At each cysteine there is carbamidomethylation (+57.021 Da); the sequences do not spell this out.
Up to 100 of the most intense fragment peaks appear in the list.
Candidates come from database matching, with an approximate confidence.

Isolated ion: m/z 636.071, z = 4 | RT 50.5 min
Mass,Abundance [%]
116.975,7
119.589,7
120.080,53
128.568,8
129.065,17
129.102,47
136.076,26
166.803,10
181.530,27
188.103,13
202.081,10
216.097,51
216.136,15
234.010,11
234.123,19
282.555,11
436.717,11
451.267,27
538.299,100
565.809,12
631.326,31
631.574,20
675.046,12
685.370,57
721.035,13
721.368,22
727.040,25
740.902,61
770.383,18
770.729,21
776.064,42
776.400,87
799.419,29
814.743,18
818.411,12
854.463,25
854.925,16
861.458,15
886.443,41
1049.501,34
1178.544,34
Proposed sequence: TNFSNEKTISKLEYSNFSIRY, highly likely, 90%
Modifications: none
Share of listed intensity explained: 60%
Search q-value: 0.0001
Neutral mass: 2540.255 Da
Order taken from the database: T1-N2, S4-L12, I19-Y21
Assignments:
120.08	imm. F
136.08	imm. Y
188.10	a2
202.08	internal-SN
216.10	b2
216.14	internal-SK
451.27	y3
538.30	y4
631.57	p-H2O^4
685.37	y5
727.04	y18^3
776.06	y19^3
776.40	y19^3 isotope
799.42	y6
886.44	y7
1049.50	y8
1178.54	y9

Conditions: Taxon: Homo sapiens. enzyme=trypsin. Peptides were fragmented with HCD and the spectra were recorded on Orbitrap Eclipse.